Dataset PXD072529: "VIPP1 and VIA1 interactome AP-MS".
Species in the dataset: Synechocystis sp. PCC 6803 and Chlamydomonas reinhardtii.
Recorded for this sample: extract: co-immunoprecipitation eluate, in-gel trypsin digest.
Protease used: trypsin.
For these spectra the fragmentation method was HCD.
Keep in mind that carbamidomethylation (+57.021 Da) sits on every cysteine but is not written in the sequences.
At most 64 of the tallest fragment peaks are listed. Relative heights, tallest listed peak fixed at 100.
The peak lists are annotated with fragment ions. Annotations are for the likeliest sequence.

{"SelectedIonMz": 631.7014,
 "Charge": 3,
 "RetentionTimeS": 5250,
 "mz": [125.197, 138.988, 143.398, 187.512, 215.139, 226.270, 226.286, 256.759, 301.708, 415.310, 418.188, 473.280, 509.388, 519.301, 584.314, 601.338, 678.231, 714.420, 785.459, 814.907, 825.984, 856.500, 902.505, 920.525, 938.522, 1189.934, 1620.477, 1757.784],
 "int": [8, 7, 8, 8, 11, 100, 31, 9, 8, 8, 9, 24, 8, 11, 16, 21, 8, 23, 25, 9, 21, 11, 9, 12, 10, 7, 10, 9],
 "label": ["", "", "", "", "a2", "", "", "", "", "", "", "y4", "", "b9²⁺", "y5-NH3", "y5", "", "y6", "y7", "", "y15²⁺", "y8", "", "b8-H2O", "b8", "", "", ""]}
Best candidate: ELLLRPDTVAALQGLQR (prob. 90%)
Modifications: none
Calculated mass: 1892.0843 Da
Precursor mass error: -1.0 ppm
Matched intensity: 42%
Cleavages seen: 7 of 16
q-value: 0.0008
Protein's organism: Chlamydomonas reinhardtii
Neutral mass: 1892.082 Da